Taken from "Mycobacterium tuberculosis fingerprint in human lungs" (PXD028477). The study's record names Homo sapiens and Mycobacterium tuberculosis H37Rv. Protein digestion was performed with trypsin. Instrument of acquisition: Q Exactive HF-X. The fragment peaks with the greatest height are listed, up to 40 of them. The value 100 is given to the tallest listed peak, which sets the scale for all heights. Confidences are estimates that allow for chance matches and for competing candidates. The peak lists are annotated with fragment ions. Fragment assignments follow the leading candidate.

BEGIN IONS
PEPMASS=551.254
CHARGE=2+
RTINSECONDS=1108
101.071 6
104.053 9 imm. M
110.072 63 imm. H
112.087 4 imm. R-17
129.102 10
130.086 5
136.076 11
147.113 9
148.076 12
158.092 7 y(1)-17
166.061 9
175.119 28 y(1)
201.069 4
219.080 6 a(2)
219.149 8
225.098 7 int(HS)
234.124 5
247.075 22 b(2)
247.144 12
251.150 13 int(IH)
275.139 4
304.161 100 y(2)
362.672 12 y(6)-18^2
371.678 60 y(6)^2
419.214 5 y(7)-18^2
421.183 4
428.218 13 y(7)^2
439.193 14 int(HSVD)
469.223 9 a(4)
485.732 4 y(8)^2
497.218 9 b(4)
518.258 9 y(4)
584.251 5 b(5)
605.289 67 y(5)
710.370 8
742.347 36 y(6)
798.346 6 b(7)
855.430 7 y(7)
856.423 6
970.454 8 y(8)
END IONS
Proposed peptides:
* MDIHSVDER	firm
Modifications: none
Theoretical neutral mass: 1100.4921 Da
Explained intensity: 82%
Backbone bonds with an ion: 7 of 8
Protein's organism: Mycobacterium tuberculosis
Observed mass: 1100.493 Da